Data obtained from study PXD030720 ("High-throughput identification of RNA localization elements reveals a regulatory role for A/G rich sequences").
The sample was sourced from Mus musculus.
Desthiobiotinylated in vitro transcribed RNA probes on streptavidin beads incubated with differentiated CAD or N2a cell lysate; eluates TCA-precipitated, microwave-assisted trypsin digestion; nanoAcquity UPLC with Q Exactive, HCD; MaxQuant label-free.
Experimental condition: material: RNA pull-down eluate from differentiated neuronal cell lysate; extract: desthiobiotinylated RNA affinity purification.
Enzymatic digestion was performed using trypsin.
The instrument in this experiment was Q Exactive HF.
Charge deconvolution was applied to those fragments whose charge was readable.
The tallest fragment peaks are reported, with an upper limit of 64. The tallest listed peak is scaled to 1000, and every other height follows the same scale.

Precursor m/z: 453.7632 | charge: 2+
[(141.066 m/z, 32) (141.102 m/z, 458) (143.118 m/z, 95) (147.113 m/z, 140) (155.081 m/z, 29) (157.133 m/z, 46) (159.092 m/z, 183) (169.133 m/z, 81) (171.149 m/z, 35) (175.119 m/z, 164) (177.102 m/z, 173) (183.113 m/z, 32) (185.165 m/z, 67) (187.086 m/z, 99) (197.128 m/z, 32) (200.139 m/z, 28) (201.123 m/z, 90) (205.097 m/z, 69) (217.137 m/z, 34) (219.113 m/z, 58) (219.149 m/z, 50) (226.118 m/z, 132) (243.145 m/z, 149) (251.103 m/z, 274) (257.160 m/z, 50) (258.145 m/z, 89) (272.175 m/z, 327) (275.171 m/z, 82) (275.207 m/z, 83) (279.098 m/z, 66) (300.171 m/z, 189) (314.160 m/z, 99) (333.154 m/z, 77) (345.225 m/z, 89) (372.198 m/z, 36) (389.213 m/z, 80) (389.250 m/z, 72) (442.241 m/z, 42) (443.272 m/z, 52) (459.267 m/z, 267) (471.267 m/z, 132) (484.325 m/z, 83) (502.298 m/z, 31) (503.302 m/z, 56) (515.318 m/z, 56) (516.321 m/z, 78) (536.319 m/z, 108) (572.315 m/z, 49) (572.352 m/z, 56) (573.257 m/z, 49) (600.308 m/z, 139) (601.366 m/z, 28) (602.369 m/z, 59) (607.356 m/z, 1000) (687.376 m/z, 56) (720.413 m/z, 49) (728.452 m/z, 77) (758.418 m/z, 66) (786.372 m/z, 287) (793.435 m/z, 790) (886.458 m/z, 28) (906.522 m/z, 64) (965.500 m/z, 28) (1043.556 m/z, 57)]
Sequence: IWAFNKK, probability 99%
Modifications: none; Monoisotopic mass: 905.5123 Da; Precursor error: -0.5 ppm; Explained intensity: 40%; Precursor neutral mass: 905.512 Da; Stretches of unproven order: none
Annotation:
147.113 y1 +K
275.207 y2 +K
389.250 y3 +N
536.319 y4 +F
607.356 y5 +A
793.435 y6 +W
300.171 b2 +IW
372.198 b6-NH3^2
272.175 a2
906.522 prec
333.154 internal AFN
159.092 immonium W